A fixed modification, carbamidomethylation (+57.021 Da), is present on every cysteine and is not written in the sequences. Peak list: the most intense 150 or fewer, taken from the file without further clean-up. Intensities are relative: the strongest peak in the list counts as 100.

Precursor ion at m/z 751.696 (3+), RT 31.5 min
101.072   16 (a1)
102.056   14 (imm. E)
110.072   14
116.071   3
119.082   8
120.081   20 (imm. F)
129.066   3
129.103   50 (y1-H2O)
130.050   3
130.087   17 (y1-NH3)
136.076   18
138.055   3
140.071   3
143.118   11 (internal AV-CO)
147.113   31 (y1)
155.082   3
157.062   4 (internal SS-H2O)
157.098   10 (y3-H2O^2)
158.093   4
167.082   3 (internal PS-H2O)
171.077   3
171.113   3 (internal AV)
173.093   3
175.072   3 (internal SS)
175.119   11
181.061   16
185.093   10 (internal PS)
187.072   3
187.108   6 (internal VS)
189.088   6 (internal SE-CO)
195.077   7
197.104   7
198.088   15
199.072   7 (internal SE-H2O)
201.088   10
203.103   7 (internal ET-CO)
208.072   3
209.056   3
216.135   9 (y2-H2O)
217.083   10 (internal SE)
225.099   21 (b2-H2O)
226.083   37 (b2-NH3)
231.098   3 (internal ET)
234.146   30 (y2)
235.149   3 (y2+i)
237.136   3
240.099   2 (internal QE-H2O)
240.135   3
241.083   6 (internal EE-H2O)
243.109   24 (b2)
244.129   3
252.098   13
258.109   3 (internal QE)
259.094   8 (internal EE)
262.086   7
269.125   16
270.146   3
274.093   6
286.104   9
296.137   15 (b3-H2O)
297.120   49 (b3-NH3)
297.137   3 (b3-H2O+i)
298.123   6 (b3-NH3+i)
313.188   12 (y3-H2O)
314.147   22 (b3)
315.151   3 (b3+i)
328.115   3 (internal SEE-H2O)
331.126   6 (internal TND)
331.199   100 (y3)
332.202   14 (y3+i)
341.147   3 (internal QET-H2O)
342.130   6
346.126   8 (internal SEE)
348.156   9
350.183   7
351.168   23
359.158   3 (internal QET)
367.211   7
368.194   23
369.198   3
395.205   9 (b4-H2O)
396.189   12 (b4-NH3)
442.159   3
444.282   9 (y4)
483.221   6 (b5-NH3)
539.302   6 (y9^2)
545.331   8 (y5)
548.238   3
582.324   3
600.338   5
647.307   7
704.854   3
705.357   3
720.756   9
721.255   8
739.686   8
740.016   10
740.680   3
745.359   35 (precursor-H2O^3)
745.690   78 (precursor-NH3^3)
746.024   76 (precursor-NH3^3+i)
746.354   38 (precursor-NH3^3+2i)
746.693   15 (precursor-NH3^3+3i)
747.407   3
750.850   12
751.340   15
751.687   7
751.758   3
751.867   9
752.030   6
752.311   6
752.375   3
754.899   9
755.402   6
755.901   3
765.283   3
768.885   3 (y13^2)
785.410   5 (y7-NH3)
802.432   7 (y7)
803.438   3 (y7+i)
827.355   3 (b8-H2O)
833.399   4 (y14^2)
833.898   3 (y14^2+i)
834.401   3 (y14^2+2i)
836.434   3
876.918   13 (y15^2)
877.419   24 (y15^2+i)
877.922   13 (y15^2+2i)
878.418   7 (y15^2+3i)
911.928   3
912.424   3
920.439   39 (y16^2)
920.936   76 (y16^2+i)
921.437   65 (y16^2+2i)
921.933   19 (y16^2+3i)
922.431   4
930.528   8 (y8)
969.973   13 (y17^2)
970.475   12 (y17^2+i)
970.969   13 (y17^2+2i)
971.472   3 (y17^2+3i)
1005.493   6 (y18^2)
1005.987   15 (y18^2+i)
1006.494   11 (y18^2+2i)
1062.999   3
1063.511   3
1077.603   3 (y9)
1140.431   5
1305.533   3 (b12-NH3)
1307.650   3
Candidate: QNAVSSEETNDFKQETLPSK isolated at M+1, probability 85% or QNAVSSEETN(+0.98)DFKQETLPSK, probability 5%
Intensity explained: 74%
Bonds covered: 14 of 19
Precursor neutral mass: 2252.066 Da (M+1 peak)

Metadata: Sample species: Homo sapiens. Experimental condition: material: cerebrospinal fluid; extract: strong anion exchange eluate, 0.4 M NaCl, chondroitinase ABC; method: Q Exactive, HCD. These are HCD spectra.